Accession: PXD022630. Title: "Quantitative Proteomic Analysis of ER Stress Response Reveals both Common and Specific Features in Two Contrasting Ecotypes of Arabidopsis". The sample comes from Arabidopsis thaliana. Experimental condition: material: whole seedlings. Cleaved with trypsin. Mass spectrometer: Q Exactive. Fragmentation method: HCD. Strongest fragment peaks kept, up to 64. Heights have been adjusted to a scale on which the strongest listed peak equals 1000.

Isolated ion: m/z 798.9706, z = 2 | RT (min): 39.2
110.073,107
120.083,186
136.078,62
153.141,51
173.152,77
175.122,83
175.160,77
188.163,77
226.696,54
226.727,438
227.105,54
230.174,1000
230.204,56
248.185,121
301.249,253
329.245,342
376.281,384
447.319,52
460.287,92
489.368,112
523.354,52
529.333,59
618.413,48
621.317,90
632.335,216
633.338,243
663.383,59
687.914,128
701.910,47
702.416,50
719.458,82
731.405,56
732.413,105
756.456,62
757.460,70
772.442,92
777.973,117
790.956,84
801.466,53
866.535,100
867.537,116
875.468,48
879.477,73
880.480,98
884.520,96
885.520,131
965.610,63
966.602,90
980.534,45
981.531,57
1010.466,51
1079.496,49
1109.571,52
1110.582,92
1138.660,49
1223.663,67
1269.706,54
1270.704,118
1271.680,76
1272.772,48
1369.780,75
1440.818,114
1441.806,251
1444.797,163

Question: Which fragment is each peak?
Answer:
376.281	y1
489.368	y2
618.413	y3
719.458	y4
866.535	y5
965.610	y6
329.245	b1
460.287	b2
632.335	b4
731.405	b5
301.249	a1
120.083	immonium F
230.174	tag ion

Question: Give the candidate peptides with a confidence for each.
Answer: [TMT6plex]-VMGDVFTELK[TMT6plex] [confident, 99%]

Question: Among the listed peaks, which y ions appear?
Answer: y1, y2, y3, y4, y5 and y6.

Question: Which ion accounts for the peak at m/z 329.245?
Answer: m/z: 329.245 | Ion: b1 | Description: the first residue (V), charge 1+

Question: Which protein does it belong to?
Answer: Alanine--tRNA ligase (ALATS, P36428), residues 409 to 418 (shared; other genes: 4).

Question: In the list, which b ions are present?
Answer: b1, b2, b4 and b5.